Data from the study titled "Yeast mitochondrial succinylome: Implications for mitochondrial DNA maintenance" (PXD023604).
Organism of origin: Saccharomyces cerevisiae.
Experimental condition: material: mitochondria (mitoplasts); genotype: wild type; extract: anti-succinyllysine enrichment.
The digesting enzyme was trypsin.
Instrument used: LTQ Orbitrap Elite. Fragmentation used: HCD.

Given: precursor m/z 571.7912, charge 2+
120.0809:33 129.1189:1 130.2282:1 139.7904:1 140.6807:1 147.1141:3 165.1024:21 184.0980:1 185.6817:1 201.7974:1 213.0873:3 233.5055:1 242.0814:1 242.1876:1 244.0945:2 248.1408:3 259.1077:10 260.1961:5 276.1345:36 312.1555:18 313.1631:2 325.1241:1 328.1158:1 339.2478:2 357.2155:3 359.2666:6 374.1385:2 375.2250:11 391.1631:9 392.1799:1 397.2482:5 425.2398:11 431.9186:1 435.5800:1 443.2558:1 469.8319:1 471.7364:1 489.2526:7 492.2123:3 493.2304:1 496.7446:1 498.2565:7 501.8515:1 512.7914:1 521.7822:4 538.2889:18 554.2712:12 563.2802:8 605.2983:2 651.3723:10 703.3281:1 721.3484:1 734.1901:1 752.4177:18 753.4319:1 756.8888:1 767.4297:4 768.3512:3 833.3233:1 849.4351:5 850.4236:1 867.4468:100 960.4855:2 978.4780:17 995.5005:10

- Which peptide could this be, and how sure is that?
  {"FQDTLYK(+100.02)K": "fairly high, 90%", "FQDTLYKK(+100.02)": "very low, 10%"}
The site of the modification is ambiguous.

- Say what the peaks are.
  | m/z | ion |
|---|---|
| 867.4468 | y6 |
| 276.1345 | b2 |
| 120.0809 | Imm-F |
| 752.4177 | y5 |
| 538.2889 | y3 |
| 978.4780 | y7-NH3 |
| 375.2250 | y2 |
| 259.1077 | b2-NH3 |
| 651.3723 | y4 |
| 995.5005 | y7 |
| 391.1631 | b3 |
| 563.2802 | precursor-NH3^2 |
| 498.2565 | y7^2 |
| 489.2526 | y7-H2O^2 |
| 849.4351 | y6-H2O |
| 147.1141 | y1 |
| 248.1408 | a2 |
| 357.2155 | y2-H2O |
| 492.2123 | b4 |
| 768.3512 | b6 |
| 374.1385 | b3-NH3 |
| 605.2983 | b5 |
| 244.0945 | int QD |
| 392.1799 | int YK(+100.02) |
| 850.4236 | y6-NH3 |
| 493.2304 | int DTLY |

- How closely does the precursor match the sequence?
  Expected m/z 571.7900; deviation +2.0 ppm.